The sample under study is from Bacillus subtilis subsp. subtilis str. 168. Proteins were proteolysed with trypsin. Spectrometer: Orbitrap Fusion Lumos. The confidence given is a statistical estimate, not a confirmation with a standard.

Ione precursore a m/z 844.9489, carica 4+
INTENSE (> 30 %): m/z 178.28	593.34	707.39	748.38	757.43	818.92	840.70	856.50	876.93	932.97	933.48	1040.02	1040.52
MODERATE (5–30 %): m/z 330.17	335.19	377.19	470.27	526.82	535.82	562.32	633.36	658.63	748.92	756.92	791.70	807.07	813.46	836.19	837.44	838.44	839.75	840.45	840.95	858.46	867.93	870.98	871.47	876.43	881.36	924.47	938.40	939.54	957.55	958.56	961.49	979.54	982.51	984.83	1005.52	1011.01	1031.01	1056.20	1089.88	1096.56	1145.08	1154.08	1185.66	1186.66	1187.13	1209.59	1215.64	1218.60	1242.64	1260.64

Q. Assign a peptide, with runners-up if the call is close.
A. LAGRPVYVTIDIDVLDPAHAPGTGTVDAGGITSK, probability 99%

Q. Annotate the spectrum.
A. 840.70 -> p-NH3(4+), 707.39 -> b13(2+), 1040.52 -> y22(2+) isotope, 933.48 -> y20(2+) isotope, 593.34 -> b11(2+), 876.93 -> y19(2+) isotope, 818.92 -> y18(2+), 856.50 -> b8, 757.43 -> b14(2+) isotope, 748.38 -> y8, 932.97 -> y20(2+), 1040.02 -> y22(2+), 876.43 -> y19(2+), 756.92 -> b14(2+), 1260.64 -> y14, 1005.52 -> y11, 840.95 -> p-NH3(4+) isotope, 982.51 -> y21(2+), 1186.66 -> b11 isotope, 1185.66 -> b11, 1154.08 -> y24(2+), 840.45 -> p-H2O(4+), 330.17 -> int(TID), 377.19 -> int(PAHA), 633.36 -> y7, 1096.56 -> y23(2+), 939.54 -> b9-H2O, 957.55 -> b9, 526.82 -> b10-H2O(2+), 470.27 -> b9-H2O(2+), 535.82 -> b10(2+), 813.46 -> b15(2+), 867.93 -> y19-NH3(2+), 870.98 -> b16(2+), 1031.01 -> y22-H2O(2+), 562.32 -> y6, 335.19 -> y3, 1242.64 -> y14-H2O, 1145.08 -> y24-H2O(2+)

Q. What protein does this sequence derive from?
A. Agmatinase (speB, P70999), residues 206 to 239.